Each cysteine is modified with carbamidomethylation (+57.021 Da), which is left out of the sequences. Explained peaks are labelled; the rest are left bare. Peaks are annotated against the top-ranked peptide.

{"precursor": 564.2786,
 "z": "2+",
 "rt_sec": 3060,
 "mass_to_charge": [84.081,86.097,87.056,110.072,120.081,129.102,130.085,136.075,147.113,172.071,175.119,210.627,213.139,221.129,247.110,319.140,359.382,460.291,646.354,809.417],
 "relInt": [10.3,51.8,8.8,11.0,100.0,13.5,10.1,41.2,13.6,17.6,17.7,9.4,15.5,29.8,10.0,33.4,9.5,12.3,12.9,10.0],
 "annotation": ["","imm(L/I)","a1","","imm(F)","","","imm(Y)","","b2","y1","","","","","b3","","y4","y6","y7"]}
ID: NGFYADTALR
Confidence: 99%
Mods: none
Calculated monoisotopic mass: 1126.5407 Da
Precursor error: +1.7 ppm
Cleavages seen: 5 of 9
Order not fixed by the main ion series: N1-G2, A5-D6, T7-L9

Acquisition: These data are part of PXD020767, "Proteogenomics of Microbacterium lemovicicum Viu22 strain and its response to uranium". Species of origin: Microbacterium sp. LEw-1055. Experimental condition: strain: Viu22. Protease: trypsin. These spectra were measured on Q Exactive HF.